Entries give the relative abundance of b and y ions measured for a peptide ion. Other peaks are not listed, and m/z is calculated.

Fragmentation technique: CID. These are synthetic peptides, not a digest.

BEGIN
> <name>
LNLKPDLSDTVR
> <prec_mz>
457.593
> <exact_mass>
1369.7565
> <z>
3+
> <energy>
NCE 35
M/Z | norm. int. | assignment
:--- | :--- | :---
175.119 | 0.07 | y1
228.134 | 0.05 | b2
235.160 | 0.02 | b4++
245.635 | 0.04 | y4++
274.187 | 0.09 | y2
283.687 | 0.02 | b5++
289.151 | 0.21 | y5++
341.218 | 0.04 | b3
345.693 | 0.18 | y6++
375.235 | 0.31 | y3
397.742 | 0.68 | b7++
403.206 | 0.07 | y7++
441.258 | 0.46 | b8++
451.733 | 0.37 | y8++
469.313 | 0.32 | b4
490.262 | 0.65 | y4
498.772 | 0.14 | b9++
515.780 | 0.01 | y9++
549.295 | 0.09 | b10++
566.366 | 0.06 | b5
572.322 | 1.00 | y10++
577.294 | 0.59 | y5
598.830 | 0.03 | b11++
629.344 | 0.18 | y11++
681.393 | 0.11 | b6
690.378 | 0.07 | y6
794.477 | 0.14 | b7
805.405 | 0.02 | y7
END

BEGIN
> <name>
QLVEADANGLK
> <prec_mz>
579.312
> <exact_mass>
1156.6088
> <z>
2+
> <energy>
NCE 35
M/Z | norm. int. | assignment
:--- | :--- | :---
242.150 | 0.07 | b2
251.653 | 0.01 | y5++
260.197 | 0.23 | y2
309.166 | 0.01 | y6++
317.218 | 0.02 | y3
341.218 | 0.10 | b3
344.685 | 0.02 | y7++
409.206 | 0.04 | y8++
431.261 | 0.04 | y4
458.740 | 1.00 | y9++
470.261 | 0.05 | b4
502.298 | 0.04 | y5
515.282 | 0.08 | y10++
541.298 | 0.03 | b5
617.325 | 0.13 | y6
656.325 | 0.06 | b6
688.362 | 0.05 | y7
727.362 | 0.02 | b7
817.405 | 0.03 | y8
841.405 | 0.01 | b8
898.427 | 0.12 | b9
916.473 | 0.13 | y9
1011.511 | 0.11 | b10
1029.557 | 0.05 | y10
END

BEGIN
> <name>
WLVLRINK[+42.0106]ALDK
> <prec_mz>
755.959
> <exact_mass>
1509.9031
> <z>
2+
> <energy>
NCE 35
M/Z | norm. int. | assignment
:--- | :--- | :---
262.140 | 0.25 | y2
300.171 | 0.21 | b2
365.708 | 0.02 | y6++
375.224 | 0.20 | y3
391.258 | 0.02 | b6++
399.239 | 0.16 | b3
446.261 | 0.24 | y4
500.301 | 0.03 | y8++
512.323 | 0.08 | b4
533.332 | 0.12 | b8++
556.843 | 0.10 | y9++
568.851 | 0.15 | b9++
606.377 | 0.24 | y10++
616.366 | 0.24 | y5
625.393 | 0.21 | b10++
662.919 | 0.17 | y11++
668.424 | 0.23 | b5
682.906 | 0.16 | b11++
730.409 | 0.19 | y6
781.508 | 0.14 | b6
843.493 | 0.19 | y7
895.551 | 0.31 | b7
999.595 | 0.12 | y8
1065.657 | 0.66 | b8
1112.679 | 0.15 | y9
1136.694 | 0.57 | b9
1211.747 | 0.26 | y10
1249.778 | 0.87 | b10
1324.831 | 0.02 | y11
1364.805 | 1.00 | b11
END

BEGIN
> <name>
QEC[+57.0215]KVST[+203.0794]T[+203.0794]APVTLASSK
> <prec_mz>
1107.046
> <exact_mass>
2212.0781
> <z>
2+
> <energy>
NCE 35
M/Z | norm. int. | assignment
:--- | :--- | :---
392.214 | 0.04 | y4
401.737 | 0.02 | y8++
418.139 | 0.01 | b3
505.298 | 0.06 | y5
546.234 | 0.19 | b4
589.319 | 0.02 | y10++
606.346 | 0.30 | y6
645.302 | 0.17 | b5
705.414 | 0.03 | y7
732.334 | 0.10 | b6
784.899 | 0.11 | y12++
802.467 | 1.00 | y8
804.377 | 0.04 | b11++
834.433 | 0.06 | y13++
873.504 | 0.46 | y9
978.496 | 0.37 | y15++
990.478 | 0.24 | b15++
1043.017 | 0.12 | y16++
1177.631 | 0.20 | y10
1481.758 | 0.13 | y11
1568.790 | 0.50 | y12
1607.747 | 0.03 | b11
1667.859 | 0.13 | y13
1795.953 | 0.05 | y14
1821.879 | 0.01 | b13
1892.916 | 0.02 | b14
1955.984 | 0.01 | y15
END

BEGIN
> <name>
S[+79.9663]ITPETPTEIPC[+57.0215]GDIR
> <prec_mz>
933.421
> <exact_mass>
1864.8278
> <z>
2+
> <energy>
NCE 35
M/Z | norm. int. | assignment
:--- | :--- | :---
281.090 | 0.01 | b2
288.203 | 0.06 | y2
382.137 | 0.02 | b3
403.230 | 0.01 | y3
460.251 | 0.05 | y4
480.234 | 0.05 | y8++
608.233 | 0.02 | b5
629.808 | 0.10 | y11++
694.330 | 0.03 | y12++
709.280 | 0.03 | b6
717.335 | 1.00 | y6
742.856 | 0.89 | y13++
793.380 | 0.28 | y14++
830.419 | 0.26 | y7
849.922 | 0.01 | y15++
907.381 | 0.03 | b8
959.461 | 0.04 | y8
1036.423 | 0.03 | b9
1060.509 | 0.02 | y9
1149.508 | 0.11 | b10
1157.562 | 0.30 | y10
1258.610 | 0.15 | y11
1406.591 | 0.01 | b12
1484.705 | 0.07 | y13
1578.639 | 0.02 | b14
1691.723 | 0.02 | b15
1698.837 | 0.02 | y15
END

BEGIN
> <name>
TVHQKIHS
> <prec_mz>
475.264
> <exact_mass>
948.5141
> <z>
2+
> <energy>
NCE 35
M/Z | norm. int. | assignment
:--- | :--- | :---
201.123 | 0.03 | b2
243.109 | 0.11 | y2
338.182 | 0.14 | b3
356.193 | 0.01 | y3
375.206 | 1.00 | y6++
422.743 | 0.60 | b7++
466.241 | 0.94 | b4
484.288 | 0.05 | y4
594.336 | 0.04 | b5
612.346 | 0.10 | y5
707.420 | 0.03 | b6
749.405 | 0.14 | y6
END

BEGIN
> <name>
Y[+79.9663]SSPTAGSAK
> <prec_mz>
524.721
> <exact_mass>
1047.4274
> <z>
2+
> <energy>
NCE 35
M/Z | norm. int. | assignment
:--- | :--- | :---
217.124 | 0.05 | y5++
218.150 | 0.10 | y2
305.182 | 0.13 | y3
316.174 | 0.02 | y7++
331.069 | 0.59 | b2
359.690 | 0.06 | y8++
362.203 | 0.24 | y4
418.101 | 0.51 | b3
433.241 | 0.21 | y5
515.154 | 0.42 | b4
534.288 | 0.09 | y6
616.201 | 0.12 | b5
631.341 | 1.00 | y7
687.239 | 0.20 | b6
718.373 | 0.81 | y8
744.260 | 0.08 | b7
805.405 | 0.02 | y9
831.292 | 0.07 | b8
902.329 | 0.07 | b9
END

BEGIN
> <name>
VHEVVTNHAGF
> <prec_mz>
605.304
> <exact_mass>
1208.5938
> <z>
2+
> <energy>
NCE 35
M/Z | norm. int. | assignment
:--- | :--- | :---
223.108 | 0.02 | y2
237.135 | 0.50 | b2
294.145 | 0.05 | y3
366.177 | 0.42 | b3
422.719 | 0.07 | y8++
431.204 | 0.08 | y4
458.735 | 0.57 | b8++
465.246 | 0.23 | b4
494.254 | 0.88 | b9++
522.765 | 0.47 | b10++
545.247 | 0.20 | y5
555.770 | 0.72 | y10++
564.314 | 0.23 | b5
646.294 | 0.28 | y6
665.362 | 0.06 | b6
745.363 | 0.41 | y7
779.405 | 0.07 | b7
844.431 | 0.47 | y8
916.464 | 0.17 | b8
973.474 | 1.00 | y9
END

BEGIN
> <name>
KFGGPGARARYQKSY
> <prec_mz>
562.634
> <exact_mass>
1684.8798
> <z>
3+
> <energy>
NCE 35
M/Z | norm. int. | assignment
:--- | :--- | :---
276.171 | 0.01 | b2
487.266 | 0.02 | b5
499.786 | 0.10 | b10++
536.288 | 0.05 | y8++
544.288 | 0.02 | b6
648.844 | 0.11 | y11++
677.355 | 0.10 | y12++
705.865 | 0.56 | y13++
771.426 | 0.06 | b8
779.400 | 1.00 | y14++
END

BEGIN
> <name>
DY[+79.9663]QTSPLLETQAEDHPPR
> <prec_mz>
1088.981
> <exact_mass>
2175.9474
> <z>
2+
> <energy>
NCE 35
M/Z | norm. int. | assignment
:--- | :--- | :---
359.064 | 0.04 | b2
369.224 | 0.32 | y3
487.122 | 0.08 | b3
506.283 | 0.69 | y4
588.170 | 0.15 | b4
621.310 | 0.09 | y5
646.815 | 0.05 | y11++
675.202 | 0.06 | b5
703.357 | 0.04 | y12++
750.353 | 0.13 | y6
751.884 | 0.61 | y13++
772.255 | 0.03 | b6
795.400 | 0.34 | y14++
821.390 | 0.23 | y7
845.923 | 0.34 | y15++
885.339 | 0.12 | b7
904.872 | 0.04 | b15++
909.953 | 0.11 | y16++
949.449 | 0.23 | y8
953.399 | 0.01 | b16++
998.423 | 0.13 | b8
1031.468 | 1.00 | y17++
1050.496 | 0.69 | y9
1127.466 | 0.08 | b9
1179.539 | 0.63 | y10
1228.513 | 0.03 | b10
1292.623 | 0.43 | y11
1356.572 | 0.07 | b11
1405.707 | 0.08 | y12
1427.609 | 0.07 | b12
1502.760 | 0.87 | y13
1556.652 | 0.08 | b13
1589.792 | 0.12 | y14
1671.679 | 0.11 | b14
1690.839 | 0.03 | y15
1808.737 | 0.43 | b15
1905.790 | 0.03 | b16
END

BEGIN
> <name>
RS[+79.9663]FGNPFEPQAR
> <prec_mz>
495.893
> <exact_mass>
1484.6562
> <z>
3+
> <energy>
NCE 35
M/Z | norm. int. | assignment
:--- | :--- | :---
175.119 | 0.02 | y1
236.137 | 0.21 | y4++
246.156 | 0.03 | y2
300.659 | 0.02 | y5++
321.623 | 0.03 | b5++
370.150 | 0.25 | b6++
374.215 | 0.21 | y3
422.719 | 0.33 | y7++
443.684 | 0.43 | b7++
471.175 | 1.00 | b3
479.741 | 0.05 | y8++
508.251 | 0.38 | y9++
528.197 | 0.02 | b4
556.732 | 0.03 | b9++
581.786 | 0.05 | y10++
600.310 | 0.62 | y5
620.761 | 0.05 | b10++
642.240 | 0.50 | b5
656.280 | 0.02 | b11++
665.285 | 0.01 | y11++
747.378 | 0.03 | y6
844.431 | 0.02 | y7
886.361 | 0.03 | b7
1015.403 | 0.06 | b8
END